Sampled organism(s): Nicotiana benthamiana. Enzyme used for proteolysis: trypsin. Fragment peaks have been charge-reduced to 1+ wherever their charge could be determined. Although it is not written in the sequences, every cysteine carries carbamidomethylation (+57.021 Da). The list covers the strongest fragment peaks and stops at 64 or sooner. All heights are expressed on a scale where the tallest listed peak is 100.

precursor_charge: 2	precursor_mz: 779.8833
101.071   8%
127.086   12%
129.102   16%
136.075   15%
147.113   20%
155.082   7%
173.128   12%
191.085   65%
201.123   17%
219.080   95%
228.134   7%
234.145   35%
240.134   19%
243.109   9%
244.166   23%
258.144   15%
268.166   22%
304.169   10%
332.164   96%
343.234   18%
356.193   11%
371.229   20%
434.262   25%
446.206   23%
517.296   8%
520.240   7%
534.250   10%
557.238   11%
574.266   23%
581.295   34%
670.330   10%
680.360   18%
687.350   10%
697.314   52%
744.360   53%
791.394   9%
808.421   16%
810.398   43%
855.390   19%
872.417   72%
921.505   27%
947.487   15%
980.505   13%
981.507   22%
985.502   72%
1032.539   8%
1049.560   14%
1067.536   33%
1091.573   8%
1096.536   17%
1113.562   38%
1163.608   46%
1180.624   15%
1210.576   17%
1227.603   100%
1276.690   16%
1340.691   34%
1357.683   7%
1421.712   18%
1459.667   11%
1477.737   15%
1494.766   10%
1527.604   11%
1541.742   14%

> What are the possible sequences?
M[Oxidation]ALNQLQYM[Oxidation]SLSK [very high, 99%]

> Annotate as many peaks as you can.
y_10 = 1227.60 | b_3 = 332.16 | b_2 = 219.08 | y_8 = 985.50 | y_7 = 872.42 | a_2 = 191.09 | y_6 = 744.36 | y_10-CH4SO = 1163.61 | y_9 = 1113.56 | y_2 = 234.15 | y_5 = 581.30 | y_11 = 1340.69 | y_8-CH4SO = 921.51 | y_4 = 434.26 | b_4 = 446.21 | b_5 = 574.27 | b_3-CH4SO = 268.17 | y_1 = 147.11 | y_7-NH3 = 855.39 | y_6-CH4SO = 680.36 | y_10-NH3 = 1210.58 | internal SL = 201.12 | y_9-NH3 = 1096.54 | y_11-CH4SO = 1276.69 | y_1-H2O = 129.10 | y_7-CH4SO = 808.42 | Imm-Y = 136.08 | y_9-CH4SO = 1049.56 | internal SL-CO = 173.13 | internal LNQ = 356.19 | b_5-NH3 = 557.24 | a_3 = 304.17 | b_6 = 687.35 | internal NQ = 243.11 | y_5-CH4SO = 517.30 | Imm-Q = 101.07 | b_2-CH4SO = 155.08 | internal LN = 228.13